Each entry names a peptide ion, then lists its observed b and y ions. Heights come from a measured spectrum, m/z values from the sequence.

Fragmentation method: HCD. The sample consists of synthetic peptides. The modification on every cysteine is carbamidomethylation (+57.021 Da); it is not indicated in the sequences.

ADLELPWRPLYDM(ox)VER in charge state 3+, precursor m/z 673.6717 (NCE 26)
[175.119] 1 [y1]
[187.071] 2 [b2]
[300.155] 7 [b3]
[429.198] 12 [b4]
[491.261] 1 [b8^2]
[542.282] 5 [b5]
[550.265] 1 [y4]
[597.800] 2 [y9^2]
[690.840] 2 [y10^2]
[739.366] 100 [y11^2]
[795.909] 31 [y12^2]
[860.430] 21 [y13^2]
[916.972] 9 [y14^2]
[974.485] 2 [y15^2]
[1038.492] 2 [y8]

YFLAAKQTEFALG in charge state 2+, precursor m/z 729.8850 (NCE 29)
[189.123] 72 [y2]
[260.160] 9 [y3]
[311.139] 100 [b2]
[407.229] 4 [y4]
[424.223] 38 [b3]
[462.253] 2 [b8^2]
[495.260] 16 [b4]
[518.277] 4 [y10^2]
[526.774] 21 [b9^2]
[536.271] 1 [y5]
[566.297] 14 [b5]
[600.308] 24 [b10^2]
[635.827] 10 [b11^2]
[694.392] 4 [b6]
[822.451] 8 [b7]
[893.473] 10 [y8]
[923.499] 7 [b8]
[964.510] 9 [y9]
[1035.547] 16 [y10]
[1052.541] 47 [b9]
[1148.631] 12 [y11]
[1199.609] 17 [b10]
[1270.647] 48 [b11]

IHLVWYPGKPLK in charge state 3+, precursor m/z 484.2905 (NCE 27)
[147.113] 6 [y1]
[251.150] 26 [b2]
[260.197] 1 [y2]
[320.213] 53 [y6^2]
[325.195] 6 [b5^2]
[357.250] 18 [y3]
[364.234] 14 [b3]
[401.745] 4 [y7^2]
[406.726] 1 [b6^2]
[463.303] 18 [b4]
[483.763] 4 [b8^2]
[485.345] 2 [y4]
[494.784] 3 [y8^2]
[542.366] 14 [y5]
[544.319] 4 [y9^2]
[596.337] 1 [b10^2]
[600.861] 14 [y10^2]
[639.419] 100 [y6]
[649.382] 36 [b5]
[669.390] 4 [y11^2]
[802.482] 8 [y7]
[812.445] 14 [b6]
[988.561] 6 [y8]
[1087.630] 1 [y9]

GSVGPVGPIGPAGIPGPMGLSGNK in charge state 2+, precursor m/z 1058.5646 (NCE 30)
[147.113] 2 [y1]
[301.151] 3 [b4]
[405.209] 13 [y4]
[497.272] 3 [b6]
[554.293] 3 [b7]
[781.922] 3 [y17^2]
[803.408] 12 [y8]
[810.432] 11 [y18^2]
[908.493] 8 [y20^2]
[957.482] 100 [y10]
[1127.588] 8 [y12]
[1159.647] 4 [b14]
[1295.678] 20 [y14]
[1352.699] 23 [y15]
[1562.836] 11 [y17]
[1619.857] 4 [y18]

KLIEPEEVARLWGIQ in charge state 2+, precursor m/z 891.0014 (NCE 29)
[147.076] 23 [y1]
[242.186] 15 [b2]
[260.160] 5 [y2]
[317.182] 4 [y3]
[355.270] 28 [b3]
[484.313] 51 [b4]
[503.261] 7 [y4]
[581.366] 1 [b5]
[583.332] 1 [b10^2]
[616.345] 2 [y5]
[639.874] 2 [b11^2]
[649.349] 15 [y11^2]
[710.408] 3 [b6]
[713.870] 1 [y12^2]
[732.914] 13 [b12^2]
[761.425] 11 [b13^2]
[770.412] 1 [y13^2]
[772.446] 5 [y6]
[817.967] 32 [b14^2]
[826.954] 3 [y14^2]
[839.451] 4 [b7]
[843.484] 11 [y7]
[938.519] 3 [b8]
[942.552] 10 [y8]
[1009.556] 2 [b9]
[1071.595] 8 [y9]
[1165.658] 3 [b10]
[1200.637] 4 [y10]
[1278.742] 4 [b11]
[1297.690] 100 [y11]
[1426.733] 17 [y12]
[1464.821] 1 [b12]
[1539.817] 4 [y13]

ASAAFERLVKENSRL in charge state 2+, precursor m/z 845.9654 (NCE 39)
[132.102] 5 [y1]
[159.076] 55 [b2]
[230.114] 100 [b3]
[288.203] 12 [y2]
[301.151] 67 [b4]
[375.235] 17 [y3]
[448.219] 12 [b5]
[489.278] 53 [y4]
[557.838] 30 [y9^2]
[577.262] 6 [b6]
[618.321] 30 [y5]
[622.359] 6 [y10^2]
[658.852] 8 [b12^2]
[702.367] 9 [b13^2]
[731.412] 7 [y12^2]
[733.363] 49 [b7]
[746.416] 52 [y6]
[766.931] 17 [y13^2]
[780.418] 52 [b14^2]
[810.447] 9 [y14^2]
[845.484] 79 [y7]
[945.515] 30 [b9]
[958.568] 45 [y8]
[1073.610] 31 [b10]
[1202.653] 25 [b11]
[1316.696] 9 [b12]
[1403.728] 14 [b13]

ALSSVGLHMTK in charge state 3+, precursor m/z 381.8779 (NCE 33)
[147.113] 40 [y1]
[185.128] 31 [b2]
[248.160] 20 [y2]
[258.634] 6 [y4^2]
[272.160] 3 [b3]
[315.176] 4 [y5^2]
[343.686] 16 [y6^2]
[379.201] 30 [y3]
[393.221] 19 [y7^2]
[436.737] 6 [y8^2]
[480.253] 5 [y9^2]
[499.260] 3 [b10^2]
[516.260] 43 [y4]
[629.344] 13 [y5]
[686.365] 100 [y6]
[785.434] 27 [y7]
[872.466] 8 [y8]
[959.498] 3 [y9]

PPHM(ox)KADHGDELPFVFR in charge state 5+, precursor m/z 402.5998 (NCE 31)
[175.119] 48 [y1]
[195.113] 4 [b2]
[322.187] 85 [y2]
[332.172] 4 [b3]
[333.192] 4 [y5^2]
[368.163] 21 [b10^3]
[411.177] 21 [b11^3]
[421.256] 80 [y3]
[448.872] 4 [b12^3]
[465.716] 5 [b8^2]
[494.227] 5 [b9^2]
[551.740] 28 [b10^2]
[568.324] 24 [y4]
[616.262] 100 [b11^2]
[665.377] 5 [y5]
[672.804] 32 [b12^2]
[793.366] 2 [b7]

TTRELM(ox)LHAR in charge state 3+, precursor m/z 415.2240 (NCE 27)
[175.119] 20 [y1]
[192.111] 41 [y3^2]
[203.103] 7 [b2]
[244.627] 4 [b4^2]
[246.156] 53 [y2]
[248.653] 14 [y4^2]
[301.169] 8 [b5^2]
[322.171] 8 [y5^2]
[359.204] 5 [b3]
[374.687] 16 [b6^2]
[378.713] 6 [y6^2]
[383.215] 100 [y3]
[431.229] 2 [b7^2]
[443.234] 3 [y7^2]
[488.246] 19 [b4]
[496.299] 63 [y4]
[499.758] 6 [b8^2]
[521.285] 14 [y8^2]
[571.809] 29 [y9^2]
[601.330] 38 [b5]
[643.334] 5 [y5]
[748.366] 19 [b6]
[861.450] 9 [b7]

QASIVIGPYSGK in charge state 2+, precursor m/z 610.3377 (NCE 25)
[147.113] 2 [y1]
[200.103] 27 [b2]
[204.134] 4 [y2]
[287.135] 9 [b3]
[291.166] 7 [y3]
[400.219] 7 [b4]
[410.732] 2 [y8^2]
[467.274] 1 [y9^2]
[499.287] 8 [b5]
[551.282] 14 [y5]
[608.304] 100 [y6]
[612.372] 3 [b6]
[721.388] 86 [y7]
[820.456] 63 [y8]
[933.540] 16 [y9]
[1020.572] 45 [y10]
[1073.563] 1 [b11]
[1091.609] 5 [y11]